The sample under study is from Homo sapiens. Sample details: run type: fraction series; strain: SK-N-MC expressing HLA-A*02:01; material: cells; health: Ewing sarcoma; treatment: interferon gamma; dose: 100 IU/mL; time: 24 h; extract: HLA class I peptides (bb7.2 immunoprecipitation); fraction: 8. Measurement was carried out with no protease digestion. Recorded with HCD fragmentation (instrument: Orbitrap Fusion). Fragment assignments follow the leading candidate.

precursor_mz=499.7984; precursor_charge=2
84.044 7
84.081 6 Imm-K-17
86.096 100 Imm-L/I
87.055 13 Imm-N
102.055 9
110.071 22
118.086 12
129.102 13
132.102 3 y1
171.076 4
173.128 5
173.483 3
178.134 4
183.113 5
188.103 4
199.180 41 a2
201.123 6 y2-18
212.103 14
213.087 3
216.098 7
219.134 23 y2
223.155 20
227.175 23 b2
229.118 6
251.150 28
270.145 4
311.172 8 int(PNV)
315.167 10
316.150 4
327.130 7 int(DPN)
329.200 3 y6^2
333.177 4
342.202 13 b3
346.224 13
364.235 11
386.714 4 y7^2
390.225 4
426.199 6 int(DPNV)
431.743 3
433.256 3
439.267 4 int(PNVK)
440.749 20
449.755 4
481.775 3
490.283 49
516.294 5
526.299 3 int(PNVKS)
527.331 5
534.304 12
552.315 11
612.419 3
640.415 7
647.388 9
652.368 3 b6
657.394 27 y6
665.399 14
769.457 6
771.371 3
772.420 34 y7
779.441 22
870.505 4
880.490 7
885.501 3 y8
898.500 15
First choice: LLDPNVKSI
Match confidence: high, 99%
Formula: C45H79N11O14
Monoisotopic mass: 997.5808 Da
Intensity explained: 44%
Bond coverage: 6 of 8
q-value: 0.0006
Source protein: ERI1 exoribonuclease 3 (ERI3, O43414)
Measured neutral mass: 997.582 Da
Likely co-fragmented peptide: HLISTINTV, charge 2, m/z 499.29; its peaks: y1 at 118.086 | b2 at 251.150 | y3 at 333.177 | b3 at 364.235 | b5 at 552.315 | b6 at 665.399 | b7 at 779.441 | b8 at 880.490